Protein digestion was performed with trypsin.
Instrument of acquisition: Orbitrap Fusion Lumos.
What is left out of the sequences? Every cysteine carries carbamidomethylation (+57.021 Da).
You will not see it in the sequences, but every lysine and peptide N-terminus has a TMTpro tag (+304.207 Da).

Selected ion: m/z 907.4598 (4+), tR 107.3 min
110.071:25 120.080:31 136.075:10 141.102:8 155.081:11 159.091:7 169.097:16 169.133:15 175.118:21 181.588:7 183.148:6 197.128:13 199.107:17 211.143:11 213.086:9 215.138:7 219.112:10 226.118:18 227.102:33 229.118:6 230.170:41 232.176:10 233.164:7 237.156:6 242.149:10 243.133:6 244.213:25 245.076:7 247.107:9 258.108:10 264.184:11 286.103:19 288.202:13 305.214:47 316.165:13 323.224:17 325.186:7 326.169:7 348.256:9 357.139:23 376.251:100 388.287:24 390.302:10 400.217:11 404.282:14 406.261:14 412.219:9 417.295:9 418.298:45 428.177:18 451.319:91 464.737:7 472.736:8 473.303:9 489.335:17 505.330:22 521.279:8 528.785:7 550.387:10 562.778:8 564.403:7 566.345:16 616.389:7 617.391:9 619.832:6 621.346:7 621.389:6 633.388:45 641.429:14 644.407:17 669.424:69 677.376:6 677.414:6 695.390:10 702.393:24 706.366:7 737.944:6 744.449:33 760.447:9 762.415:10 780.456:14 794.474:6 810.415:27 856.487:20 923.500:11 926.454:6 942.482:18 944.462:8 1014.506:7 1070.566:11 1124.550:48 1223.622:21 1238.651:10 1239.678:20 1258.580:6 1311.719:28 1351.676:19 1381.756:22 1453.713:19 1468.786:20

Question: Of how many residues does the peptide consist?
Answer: Peptide length = 26 residues.

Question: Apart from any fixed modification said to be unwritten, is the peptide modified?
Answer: The answer is no.

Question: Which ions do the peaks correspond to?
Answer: {"y1": 451.319, "b7": 1124.550, "whole tag": 305.214, "b3": 633.388, "imm. F": 120.080, "y4": 810.415, "b2": 505.330, "b8": 1223.622, "b9": 1351.676, "y2": 566.345, "b1": 406.261, "b4": 780.456, "internal PAF": 316.165, "y6": 1070.566, "y5": 923.500, "y8": 1238.651, "y3": 695.390, "y3-H2O": 677.376, "y8^2": 619.832}

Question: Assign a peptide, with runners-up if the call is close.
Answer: TVQFNDDVQIETIEPEPEPAFIDEDK - near certain, 99%

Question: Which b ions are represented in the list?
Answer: b1, b2, b3, b4, b7, b8 and b9.

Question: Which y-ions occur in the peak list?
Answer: y1, y2, y3, y4, y5, y6 and y8.

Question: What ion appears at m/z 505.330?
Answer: That peak, m/z 505.330, is b2: the first 2 residues (TV), charge 1+.

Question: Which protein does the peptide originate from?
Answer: Signal transducing adapter molecule 1 (Stam, P70297), residues 281 to 306.